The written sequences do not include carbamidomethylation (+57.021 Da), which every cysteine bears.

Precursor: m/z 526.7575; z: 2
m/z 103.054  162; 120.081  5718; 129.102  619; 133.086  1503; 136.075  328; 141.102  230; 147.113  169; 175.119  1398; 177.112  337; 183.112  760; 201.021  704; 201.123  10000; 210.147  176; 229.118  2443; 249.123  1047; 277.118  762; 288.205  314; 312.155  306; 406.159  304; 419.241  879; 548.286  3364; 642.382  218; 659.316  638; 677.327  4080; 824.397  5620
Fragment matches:
| m/z | ion |
|---|---|
| 175.119 | y1 |
| 288.205 | y2 |
| 419.241 | y3 |
| 548.286 | y4 |
| 677.327 | y5 |
| 824.397 | y6 |
| 229.118 | b2 |
| 659.316 | y5-H2O |
| 201.123 | a2 |
| 249.123 | internal FE-CO |
| 277.118 | internal FE |
| 406.159 | internal FEE |
| 120.081 | imm. F |
Leading candidate: DLFEEMIR
Confidence: 99%
Mods: none | Elemental formula: C46H73N11O15S | Mass error: -0.4 ppm | Share of listed intensity explained: 87% | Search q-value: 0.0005 | Order not shown by the fragments: D1-L2

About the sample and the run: Proteins were cut into peptides with trypsin. Run on Q Exactive HF, fragmented with HCD.